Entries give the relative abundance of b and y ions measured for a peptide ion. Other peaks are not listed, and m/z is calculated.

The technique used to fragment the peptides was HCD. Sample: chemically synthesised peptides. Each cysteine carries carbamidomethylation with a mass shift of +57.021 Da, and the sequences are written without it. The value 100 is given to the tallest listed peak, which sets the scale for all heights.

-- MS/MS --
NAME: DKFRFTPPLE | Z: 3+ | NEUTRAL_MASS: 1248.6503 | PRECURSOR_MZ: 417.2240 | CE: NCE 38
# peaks
148.060, 100 [y1];
244.129, 2 [b2];
261.145, 4 [y2];
274.153, 3 [b4++];
347.687, 3 [b5++];
398.211, 42 [b6++];
446.737, 21 [b7++];
495.264, 3 [b8++];
547.299, 3 [b4];
694.367, 2 [b5];
795.415, 7 [b6];
892.468, 4 [b7]

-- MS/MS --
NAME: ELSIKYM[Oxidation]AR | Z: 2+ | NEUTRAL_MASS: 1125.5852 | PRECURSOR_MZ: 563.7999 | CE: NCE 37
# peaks
175.119, 46 [y1];
243.134, 48 [b2];
246.156, 16 [y2];
330.166, 27 [b3];
342.679, 46 [y5++];
393.191, 20 [y3];
399.221, 11 [y6++];
442.737, 32 [y7++];
499.279, 14 [y8++];
556.255, 87 [y4];
684.350, 100 [y5];
797.434, 19 [y6];
884.466, 47 [y7]

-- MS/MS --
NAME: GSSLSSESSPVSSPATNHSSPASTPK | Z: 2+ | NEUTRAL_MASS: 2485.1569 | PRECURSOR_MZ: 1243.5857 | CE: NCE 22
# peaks
244.166, 23 [y2];
345.213, 20 [y3];
600.335, 52 [y6];
687.367, 19 [y7];
735.316, 20 [b8];
774.399, 28 [y8];
822.348, 32 [b9];
832.916, 23 [y17++];
911.458, 20 [y9];
919.948, 40 [y19++];
1018.469, 27 [b11];
1025.501, 21 [y10];
1027.967, 19 [b22++];
1027.985, 19 [y21++];
1071.483, 31 [b23++];
1071.501, 31 [y22++];
1122.007, 41 [b24++];
1192.533, 40 [b13];
1294.639, 100 [y13];
1381.671, 56 [y14];
1468.703, 38 [y15];
1664.824, 69 [y17];
1886.836, 21 [b20]

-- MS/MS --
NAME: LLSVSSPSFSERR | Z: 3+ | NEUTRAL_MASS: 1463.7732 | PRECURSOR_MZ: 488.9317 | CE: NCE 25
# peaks
166.114, 1 [y2++];
175.119, 1 [y1];
227.175, 10 [b2];
314.207, 2 [b3];
331.220, 1 [y2];
439.728, 1 [y7++];
526.760, 12 [y9++];
576.294, 7 [y10++];
619.810, 100 [y11++];
676.352, 10 [y12++]

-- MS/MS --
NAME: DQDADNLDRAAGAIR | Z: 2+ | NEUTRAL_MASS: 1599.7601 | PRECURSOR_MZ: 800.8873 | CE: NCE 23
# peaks
175.119, 8 [y1];
357.722, 11 [y7++];
416.262, 1 [y4];
528.799, 41 [y10++];
558.336, 2 [y6];
586.313, 2 [y11++];
621.831, 47 [y12++];
679.345, 6 [y13++];
714.437, 15 [y7];
743.374, 100 [y14++];
887.338, 12 [b8];
1426.656, 4 [b14]

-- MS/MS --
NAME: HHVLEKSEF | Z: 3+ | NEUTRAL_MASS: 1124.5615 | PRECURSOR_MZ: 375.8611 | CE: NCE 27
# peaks
138.066, 5 [b2++];
166.086, 47 [y1];
187.600, 3 [b3++];
244.142, 4 [b4++];
275.125, 100 [b2];
295.129, 1 [y2];
308.664, 3 [b5++];
372.711, 3 [b6++];
374.194, 77 [b3];
376.695, 5 [y6++];
382.161, 2 [y3];
416.227, 10 [b7++];
426.229, 1 [y7++];
480.749, 14 [b8++];
487.278, 12 [b4];
494.759, 1 [y8++];
510.256, 18 [y4];
616.320, 17 [b5];
639.298, 40 [y5];
744.415, 3 [b6];
752.383, 11 [y6]

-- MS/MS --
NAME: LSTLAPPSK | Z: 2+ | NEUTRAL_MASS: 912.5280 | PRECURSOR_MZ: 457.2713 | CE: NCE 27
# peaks
147.113, 9 [y1];
201.123, 35 [b2];
234.145, 2 [y2];
302.171, 7 [b3];
306.689, 11 [y6++];
331.198, 6 [y3];
357.213, 8 [y7++];
400.729, 3 [y8++];
415.255, 2 [b4];
428.250, 100 [y4];
499.287, 82 [y5];
612.372, 36 [y6];
713.419, 57 [y7];
800.451, 42 [y8]

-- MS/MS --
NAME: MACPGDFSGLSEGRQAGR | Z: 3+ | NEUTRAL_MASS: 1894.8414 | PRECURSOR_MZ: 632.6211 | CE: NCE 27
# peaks
175.119, 2 [y1];
203.085, 3 [b2];
303.178, 1 [y3];
363.116, 15 [b3];
559.289, 2 [y11++];
632.823, 41 [y12++];
644.359, 1 [y6];
690.337, 4 [y13++];
718.847, 10 [y14++];
767.374, 100 [y15++];
773.401, 2 [y7];
847.389, 17 [y16++];
882.908, 7 [y17++]